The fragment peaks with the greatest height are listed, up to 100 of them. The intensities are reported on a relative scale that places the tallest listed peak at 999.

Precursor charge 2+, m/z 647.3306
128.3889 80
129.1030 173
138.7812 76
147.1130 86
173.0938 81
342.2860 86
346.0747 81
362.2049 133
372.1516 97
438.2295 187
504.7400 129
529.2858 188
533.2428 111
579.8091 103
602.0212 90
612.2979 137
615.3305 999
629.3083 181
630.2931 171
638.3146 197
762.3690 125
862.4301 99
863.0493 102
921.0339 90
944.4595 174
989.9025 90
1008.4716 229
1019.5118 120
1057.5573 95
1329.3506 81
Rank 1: ATIM(ox)VERDSQK (confidence 99%)
Monoisotopic mass: 1292.6395 Da
Explained intensity: 49%
Bond coverage: 5 of 10
Annotated peaks: y1-H2O+ = 129.1030 | y1+ = 147.1130 | b2+ = 173.0938 | y3+ = 362.2049 | y8++ = 504.7400 | y5-H2O+ = 615.3305 | precursor-H2O++ = 638.3146 | y6+ = 762.3690 | y8+ = 1008.4716 | y9-CH4SO+ = 1057.5573

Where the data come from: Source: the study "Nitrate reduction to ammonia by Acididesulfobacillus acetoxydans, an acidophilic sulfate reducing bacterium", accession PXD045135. The sample material stems from Acididesulfobacillus acetoxydans. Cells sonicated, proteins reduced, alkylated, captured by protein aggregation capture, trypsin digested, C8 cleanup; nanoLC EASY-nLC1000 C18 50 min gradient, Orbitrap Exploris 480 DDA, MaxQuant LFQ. The peptides come from proteins digested with trypsin. For these measurements the instrument was Orbitrap Exploris 480 and fragmentation was done by HCD.